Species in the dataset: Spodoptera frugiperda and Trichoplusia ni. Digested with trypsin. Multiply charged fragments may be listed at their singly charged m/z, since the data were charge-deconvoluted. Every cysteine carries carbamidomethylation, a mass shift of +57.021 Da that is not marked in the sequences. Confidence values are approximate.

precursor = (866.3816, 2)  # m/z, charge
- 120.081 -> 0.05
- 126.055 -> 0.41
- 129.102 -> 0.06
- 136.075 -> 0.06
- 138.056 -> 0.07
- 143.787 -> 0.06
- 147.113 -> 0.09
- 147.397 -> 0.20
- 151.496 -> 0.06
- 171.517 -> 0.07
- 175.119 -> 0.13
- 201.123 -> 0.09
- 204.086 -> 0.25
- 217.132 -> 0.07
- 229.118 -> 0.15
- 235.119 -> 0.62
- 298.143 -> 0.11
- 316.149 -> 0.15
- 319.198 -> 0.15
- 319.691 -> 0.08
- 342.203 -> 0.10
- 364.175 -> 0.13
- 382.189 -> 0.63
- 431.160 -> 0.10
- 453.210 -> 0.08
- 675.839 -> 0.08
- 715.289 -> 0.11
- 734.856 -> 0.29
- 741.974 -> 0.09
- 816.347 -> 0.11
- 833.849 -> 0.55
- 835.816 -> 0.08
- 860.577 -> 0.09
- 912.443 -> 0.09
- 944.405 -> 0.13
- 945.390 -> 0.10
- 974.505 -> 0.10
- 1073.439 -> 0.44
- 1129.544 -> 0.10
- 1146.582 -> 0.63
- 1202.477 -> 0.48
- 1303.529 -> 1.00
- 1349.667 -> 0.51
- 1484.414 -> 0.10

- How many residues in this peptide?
  14 residues.

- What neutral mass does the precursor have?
  1730.749 Da, obtained as 2 × (m/z − 1.00728).

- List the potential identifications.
  LDSLTEEQTMMYDR, probability 99%

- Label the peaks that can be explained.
  1303.529 y10; 1202.477 y9; 1073.439 y8; 229.118 b2; 316.149 b3; 944.405 y7; 175.119 y1; 715.289 y5; 816.347 y6; 298.143 b3-H2O; 201.123 a2; 453.210 y3; 136.075 imm. Y

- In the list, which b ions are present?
  b2 and b3.

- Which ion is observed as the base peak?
  m/z 1303.529 is identified as y10, representing the last 10 residues (TEEQTMMYDR), charge 1+.

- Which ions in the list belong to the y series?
  y1, y3, y5, y6, y7, y8, y9 and y10.

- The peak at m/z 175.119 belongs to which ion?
  Identity of m/z 175.119: y1 - the last residue (R), charge 1+.